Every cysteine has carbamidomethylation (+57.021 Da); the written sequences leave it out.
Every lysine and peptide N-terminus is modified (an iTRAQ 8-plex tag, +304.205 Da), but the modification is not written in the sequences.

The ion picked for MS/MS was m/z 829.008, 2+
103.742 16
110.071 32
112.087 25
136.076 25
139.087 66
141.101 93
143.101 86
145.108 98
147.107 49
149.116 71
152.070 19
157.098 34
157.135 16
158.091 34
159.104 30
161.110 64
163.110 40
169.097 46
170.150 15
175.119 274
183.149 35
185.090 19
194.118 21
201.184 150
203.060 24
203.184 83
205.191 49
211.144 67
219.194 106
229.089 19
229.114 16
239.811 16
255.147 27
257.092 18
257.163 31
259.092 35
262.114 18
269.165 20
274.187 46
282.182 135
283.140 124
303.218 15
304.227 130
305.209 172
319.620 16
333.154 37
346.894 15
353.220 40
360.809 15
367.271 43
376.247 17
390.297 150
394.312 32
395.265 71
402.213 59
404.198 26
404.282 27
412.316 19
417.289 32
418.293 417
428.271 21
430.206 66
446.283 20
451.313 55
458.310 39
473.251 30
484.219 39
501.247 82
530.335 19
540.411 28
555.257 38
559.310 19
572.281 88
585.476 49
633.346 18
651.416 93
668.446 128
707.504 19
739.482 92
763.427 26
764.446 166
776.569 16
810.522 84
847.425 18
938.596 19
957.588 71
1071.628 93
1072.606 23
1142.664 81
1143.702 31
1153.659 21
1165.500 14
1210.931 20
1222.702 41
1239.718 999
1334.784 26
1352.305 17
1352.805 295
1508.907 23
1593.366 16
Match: LPANFAAPLAIVR
Estimated probability: 99%
Other candidates: none close
Modifications: only the fixed ones
Monoisotopic mass: 1656.0030 Da
Explained intensity: 55%
Backbone bonds with an ion: 10 of 12
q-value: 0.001
Protein match: ADP,ATP carrier protein (PTTT1_LOCUS35399, A0A8J9THB4)
Protein positions: 57-69
Species: Phaeodactylum tricornutum
Measured neutral mass: 1656.001 Da
Interpreted peaks:
112.087: imm R-17
141.101: internal PA-28
158.091: y_1-17
169.097: internal PA
175.119: y_1
183.149: internal PL-28
211.144: internal PL
257.163: y_2-17
274.187: y_2
282.182: internal APL
283.140: internal PAN
333.154: internal ANF
353.220: internal AAPL
390.297: a_1
395.265: internal PLAI
418.293: b_1
430.206: internal PANF
458.310: y_4
501.247: internal PANFA
572.281: internal PANFAA
651.416: y_6-17
668.446: y_6
739.482: y_7
810.522: y_8
957.588: y_9
1071.628: y_10
1142.664: y_11
1222.702: y_12-17
1239.718: y_12

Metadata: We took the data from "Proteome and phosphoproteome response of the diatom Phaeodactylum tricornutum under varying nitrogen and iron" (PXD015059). The sample was sourced from Phaeodactylum tricornutum. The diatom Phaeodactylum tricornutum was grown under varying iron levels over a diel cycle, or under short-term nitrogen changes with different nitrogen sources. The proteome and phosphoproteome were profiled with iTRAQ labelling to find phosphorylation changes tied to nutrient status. Conditions of this sample: material: cells. Digestion enzyme: trypsin. Spectra from LTQ Orbitrap Velos.